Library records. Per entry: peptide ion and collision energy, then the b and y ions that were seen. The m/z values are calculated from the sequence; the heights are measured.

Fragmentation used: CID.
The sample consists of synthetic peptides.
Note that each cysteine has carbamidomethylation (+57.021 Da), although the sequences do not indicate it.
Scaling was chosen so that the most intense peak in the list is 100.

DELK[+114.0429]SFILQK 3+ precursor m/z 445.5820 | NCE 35
147.113 <7> y1;
194.631 <2> y3^2+;
245.077 <36> b2;
251.173 <9> y4^2+;
275.171 <6> y2;
300.653 <23> b4^2+;
324.708 <9> y5^2+;
344.169 <4> b5^2+;
358.161 <17> b3;
368.224 <12> y6^2+;
388.255 <66> y3;
417.703 <41> b6^2+;
474.245 <24> b7^2+;
489.293 <32> y7^2+;
501.340 <61> y4;
530.787 <12> b8^2+;
545.835 <100> y8^2+;
594.817 <15> b9^2+;
600.299 <11> b4;
610.356 <5> y9^2+;
648.408 <14> y5;
687.331 <5> b5;
735.440 <20> y6;
834.399 <10> b6;
947.483 <2> b7

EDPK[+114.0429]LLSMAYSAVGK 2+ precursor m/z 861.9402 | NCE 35
374.240 <1> y4;
461.272 <3> y5;
513.768 <1> y10^2+;
570.310 <3> y11^2+;
584.267 <3> b4;
624.335 <5> y6;
691.379 <4> y12^2+;
695.372 <7> y7;
697.352 <4> b5;
710.842 <3> b12^2+;
739.905 <100> y13^2+;
788.887 <2> b14^2+;
797.419 <6> y14^2+;
810.436 <4> b6;
826.413 <9> y8;
897.468 <2> b7;
913.445 <19> y9;
1026.529 <16> y10;
1028.508 <2> b8;
1099.545 <3> b9;
1139.613 <8> y11;
1262.609 <2> b10;
1519.746 <2> b13

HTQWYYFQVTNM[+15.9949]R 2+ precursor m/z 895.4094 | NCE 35
322.154 <4> y2;
367.172 <10> b3;
436.197 <16> y3;
440.193 <1> b6^2+;
456.224 <2> y7^2+;
513.727 <2> b7^2+;
537.245 <39> y4;
553.252 <25> b4;
577.756 <3> b8^2+;
619.287 <3> y9^2+;
627.291 <1> b9^2+;
636.313 <35> y5;
677.814 <3> b10^2+;
712.327 <8> y10^2+;
716.315 <44> b5;
734.836 <1> b11^2+;
764.372 <52> y6;
776.356 <3> y11^2+;
808.354 <1> b12^2+;
826.880 <9> y12^2+;
879.378 <39> b6;
911.440 <52> y7;
1026.447 <28> b7;
1074.504 <100> y8;
1154.505 <27> b8;
1237.567 <87> y9;
1253.574 <56> b9;
1354.621 <16> b10;
1423.646 <90> y10;
1468.664 <7> b11;
1551.705 <97> y11;
1615.700 <5> b12;
1652.753 <20> y12

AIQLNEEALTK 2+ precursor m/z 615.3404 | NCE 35
185.128 <4> b2;
248.160 <13> y2;
313.187 <21> b3;
345.687 <2> y6^2+;
361.245 <11> y3;
402.709 <2> y7^2+;
426.271 <12> b4;
432.282 <11> y4;
459.251 <2> y8^2+;
523.280 <100> y9^2+;
540.314 <10> b5;
561.324 <16> y5;
579.822 <6> y10^2+;
669.357 <5> b6;
690.367 <14> y6;
798.399 <7> b7;
804.410 <39> y7;
869.436 <10> b8;
917.494 <44> y8;
982.520 <13> b9;
1045.552 <26> y9;
1083.568 <13> b10

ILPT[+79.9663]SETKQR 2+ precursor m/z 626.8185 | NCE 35
227.175 <3> b2;
303.178 <2> y2;
431.272 <1> y3;
465.208 <100> y7^2+;
505.242 <5> b4;
513.734 <52> y8^2+;
532.320 <4> y4;
570.276 <6> y9^2+;
661.363 <2> y5;
748.395 <7> y6;
929.409 <4> y7;
1026.462 <10> y8